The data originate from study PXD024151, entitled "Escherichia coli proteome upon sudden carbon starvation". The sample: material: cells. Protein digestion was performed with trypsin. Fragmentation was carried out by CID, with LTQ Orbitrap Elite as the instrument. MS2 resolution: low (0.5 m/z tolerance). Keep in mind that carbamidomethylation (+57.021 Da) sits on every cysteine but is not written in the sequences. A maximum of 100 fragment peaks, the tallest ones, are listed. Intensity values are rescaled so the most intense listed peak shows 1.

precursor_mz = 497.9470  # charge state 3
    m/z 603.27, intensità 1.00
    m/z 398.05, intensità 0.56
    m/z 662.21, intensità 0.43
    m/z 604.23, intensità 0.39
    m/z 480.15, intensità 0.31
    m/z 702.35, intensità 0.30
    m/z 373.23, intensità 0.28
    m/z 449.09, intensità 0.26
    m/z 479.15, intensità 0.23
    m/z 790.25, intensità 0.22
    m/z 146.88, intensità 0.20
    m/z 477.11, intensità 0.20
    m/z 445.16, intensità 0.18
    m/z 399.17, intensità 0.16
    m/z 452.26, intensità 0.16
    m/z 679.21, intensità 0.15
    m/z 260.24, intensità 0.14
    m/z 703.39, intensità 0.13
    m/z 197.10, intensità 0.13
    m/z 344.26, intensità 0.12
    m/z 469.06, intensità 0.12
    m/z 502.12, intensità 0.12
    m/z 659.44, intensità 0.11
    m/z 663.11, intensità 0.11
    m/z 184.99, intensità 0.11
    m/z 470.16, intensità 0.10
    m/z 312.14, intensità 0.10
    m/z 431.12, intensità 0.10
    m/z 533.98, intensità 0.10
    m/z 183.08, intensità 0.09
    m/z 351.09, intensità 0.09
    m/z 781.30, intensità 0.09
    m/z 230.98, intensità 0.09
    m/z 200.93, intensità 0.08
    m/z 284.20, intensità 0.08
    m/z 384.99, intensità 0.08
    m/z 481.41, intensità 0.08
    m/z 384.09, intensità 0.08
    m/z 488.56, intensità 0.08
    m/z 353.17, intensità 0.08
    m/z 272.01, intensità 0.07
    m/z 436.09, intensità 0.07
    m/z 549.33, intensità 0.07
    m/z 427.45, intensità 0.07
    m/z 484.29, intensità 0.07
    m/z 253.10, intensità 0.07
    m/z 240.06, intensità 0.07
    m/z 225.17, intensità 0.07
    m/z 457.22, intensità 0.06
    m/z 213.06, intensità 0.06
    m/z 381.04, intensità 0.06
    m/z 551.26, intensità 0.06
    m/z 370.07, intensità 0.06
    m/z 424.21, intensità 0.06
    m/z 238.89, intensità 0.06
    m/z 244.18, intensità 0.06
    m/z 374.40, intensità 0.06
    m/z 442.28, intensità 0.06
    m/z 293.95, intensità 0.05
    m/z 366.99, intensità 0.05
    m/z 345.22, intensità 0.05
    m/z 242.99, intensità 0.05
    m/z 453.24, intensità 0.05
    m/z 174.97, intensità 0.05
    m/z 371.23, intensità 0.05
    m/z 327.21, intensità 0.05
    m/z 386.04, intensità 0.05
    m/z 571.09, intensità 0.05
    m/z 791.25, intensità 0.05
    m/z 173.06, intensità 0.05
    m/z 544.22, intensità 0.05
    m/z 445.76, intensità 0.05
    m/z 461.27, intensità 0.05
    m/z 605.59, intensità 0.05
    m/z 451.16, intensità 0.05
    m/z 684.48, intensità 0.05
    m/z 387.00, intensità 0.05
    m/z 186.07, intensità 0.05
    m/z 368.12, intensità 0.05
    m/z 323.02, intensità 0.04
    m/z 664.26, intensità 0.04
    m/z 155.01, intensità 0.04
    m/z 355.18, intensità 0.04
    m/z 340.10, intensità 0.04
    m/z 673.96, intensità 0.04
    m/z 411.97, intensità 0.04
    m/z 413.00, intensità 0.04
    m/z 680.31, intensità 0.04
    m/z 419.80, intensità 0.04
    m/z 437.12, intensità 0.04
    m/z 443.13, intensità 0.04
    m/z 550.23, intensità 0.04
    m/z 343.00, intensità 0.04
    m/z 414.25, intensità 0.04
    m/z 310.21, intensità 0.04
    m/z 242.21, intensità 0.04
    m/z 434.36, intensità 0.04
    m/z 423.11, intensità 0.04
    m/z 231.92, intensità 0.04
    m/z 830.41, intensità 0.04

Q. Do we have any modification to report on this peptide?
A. Yes, the peptide has cyclisation to pyroglutamate on the N-terminus.

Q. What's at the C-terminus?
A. K (lysine).

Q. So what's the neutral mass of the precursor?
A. (m/z − 1.00728) × 3 = 1490.819 Da.

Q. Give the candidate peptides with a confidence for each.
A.
* [Gln->pyro-Glu]-QLDHGQKVTELLK | confident

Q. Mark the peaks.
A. y1 146.88, a2 197.10, y2 260.24, a3 312.14, b3 340.10, y3 373.23, y3 M+1 374.40, y10+++ 384.99, b8++ 445.16, b4 477.11, y8++ 480.15, y4 502.12, y5 603.27, y5 M+1 604.23, b6 662.21, b6 M+1 663.11, y6 702.35, y6 M+1 703.39, b7 790.25, b7 M+1 791.25, y7 830.41

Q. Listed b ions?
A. b3, b4, b6, b7 and b8.

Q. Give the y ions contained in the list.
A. y1, y2, y3, y4, y5, y6, y7, y8 and y10.

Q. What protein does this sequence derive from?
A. ATP synthase subunit alpha (atpA, P0ABB2), residues 420 to 432.